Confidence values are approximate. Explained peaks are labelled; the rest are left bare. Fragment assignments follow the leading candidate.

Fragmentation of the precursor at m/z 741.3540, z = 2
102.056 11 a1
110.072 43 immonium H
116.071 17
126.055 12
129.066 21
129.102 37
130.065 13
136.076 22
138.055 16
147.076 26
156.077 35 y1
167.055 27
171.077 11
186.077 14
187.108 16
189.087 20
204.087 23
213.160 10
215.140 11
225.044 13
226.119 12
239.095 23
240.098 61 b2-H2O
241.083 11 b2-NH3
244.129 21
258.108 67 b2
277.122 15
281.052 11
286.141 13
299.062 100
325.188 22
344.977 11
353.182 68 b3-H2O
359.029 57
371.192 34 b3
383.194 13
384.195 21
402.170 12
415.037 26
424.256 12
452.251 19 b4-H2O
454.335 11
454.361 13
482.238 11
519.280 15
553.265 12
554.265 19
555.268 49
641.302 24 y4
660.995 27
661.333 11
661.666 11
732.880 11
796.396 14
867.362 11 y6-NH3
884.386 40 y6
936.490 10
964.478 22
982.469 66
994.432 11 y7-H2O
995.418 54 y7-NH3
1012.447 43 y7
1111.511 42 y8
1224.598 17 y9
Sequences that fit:
1) EQLVQNEK(gg)NEH | 0.99
Modifications: a diglycine remnant of ubiquitin on K8 | Elemental formula: C60H96N20O24 | Mass error: +1.9 ppm | Bonds covered: 6 of 10 | Protein match: Uncharacterized protein (CELE_W05B5.1, F5GUH2) | Protein's organism: Caenorhabditis elegans | Observed mass: 1480.693 Da | Termini: one end was not made by the enzyme

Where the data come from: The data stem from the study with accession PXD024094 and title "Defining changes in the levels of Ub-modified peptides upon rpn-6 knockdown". Sample species: Caenorhabditis elegans. Recorded for this sample: material: whole worms; genotype: wild type; time: day 5 of adulthood; extract: diGly (K-ε-GG) peptide enrichment; treatment: vector RNAi (control). The digestion used trypsin. Fragmentation by HCD; spectra measured on Q Exactive HF.